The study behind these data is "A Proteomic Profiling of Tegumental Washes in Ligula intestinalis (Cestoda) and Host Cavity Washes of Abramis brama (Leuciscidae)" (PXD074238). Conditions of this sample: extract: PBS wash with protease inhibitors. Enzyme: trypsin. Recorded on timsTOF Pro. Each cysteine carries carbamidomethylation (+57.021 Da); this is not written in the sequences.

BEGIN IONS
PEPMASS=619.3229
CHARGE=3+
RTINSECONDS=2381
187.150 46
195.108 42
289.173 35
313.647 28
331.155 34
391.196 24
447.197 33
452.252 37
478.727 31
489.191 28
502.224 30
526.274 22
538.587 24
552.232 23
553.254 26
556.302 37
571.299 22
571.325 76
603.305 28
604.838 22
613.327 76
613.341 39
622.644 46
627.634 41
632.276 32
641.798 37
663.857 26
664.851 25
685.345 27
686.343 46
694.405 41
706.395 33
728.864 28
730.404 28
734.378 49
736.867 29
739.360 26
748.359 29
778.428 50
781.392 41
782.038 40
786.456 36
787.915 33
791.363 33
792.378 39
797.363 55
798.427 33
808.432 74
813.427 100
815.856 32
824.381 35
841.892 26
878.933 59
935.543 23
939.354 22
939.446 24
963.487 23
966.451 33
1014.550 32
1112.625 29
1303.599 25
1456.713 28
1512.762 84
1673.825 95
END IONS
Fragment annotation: 571.325 -> y5 | 786.456 -> y7 +SK | 1014.550 -> y9 +ID | 556.302 -> y10^2 +P | 613.327 -> y11^2 +N | 663.857 -> y12^2 +T | 1512.762 -> y14 +GE | 813.427 -> y15^2 +L | 878.933 -> y16^2 +M | 748.359 -> y14-NH3^2 | 824.381 -> b8-H2O
Proposed sequence: VMLGETNPIDSKPGT[Formyl]IR (likely, 80%)
Precursor neutral mass: 1854.947 Da